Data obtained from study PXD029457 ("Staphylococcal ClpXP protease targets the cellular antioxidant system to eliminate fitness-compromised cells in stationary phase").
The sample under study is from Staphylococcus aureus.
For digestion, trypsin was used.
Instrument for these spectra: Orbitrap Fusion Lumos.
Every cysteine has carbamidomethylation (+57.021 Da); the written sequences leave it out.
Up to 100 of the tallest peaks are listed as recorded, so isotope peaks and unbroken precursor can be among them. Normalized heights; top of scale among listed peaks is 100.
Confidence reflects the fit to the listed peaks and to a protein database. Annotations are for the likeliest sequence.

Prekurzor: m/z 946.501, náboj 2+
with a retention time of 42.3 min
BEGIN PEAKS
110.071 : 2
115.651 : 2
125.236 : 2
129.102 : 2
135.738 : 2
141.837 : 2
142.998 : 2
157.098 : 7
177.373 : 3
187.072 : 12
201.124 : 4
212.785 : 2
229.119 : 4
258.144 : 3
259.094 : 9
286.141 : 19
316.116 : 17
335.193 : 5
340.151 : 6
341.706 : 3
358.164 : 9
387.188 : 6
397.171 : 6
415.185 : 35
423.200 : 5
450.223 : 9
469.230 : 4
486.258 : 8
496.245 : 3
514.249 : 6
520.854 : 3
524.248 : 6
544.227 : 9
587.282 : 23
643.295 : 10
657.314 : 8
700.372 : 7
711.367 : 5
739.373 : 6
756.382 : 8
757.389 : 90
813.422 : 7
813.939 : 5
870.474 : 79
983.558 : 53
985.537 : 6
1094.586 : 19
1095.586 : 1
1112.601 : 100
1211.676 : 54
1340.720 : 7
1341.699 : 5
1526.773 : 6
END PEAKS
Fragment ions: 259.094 [b2]; 316.116 [b3]; 415.185 [b4]; 544.227 [b5]; 643.295 [b6]; 756.382 [b7]; 201.124 [y2-H2O]; 397.171 [b4-H2O]; 387.188 [a4]
Assignment: EEGVEVLYLEKLAAESI
Confidence: 55%
Alternative assignments: none
Measured neutral mass: 1890.987 Da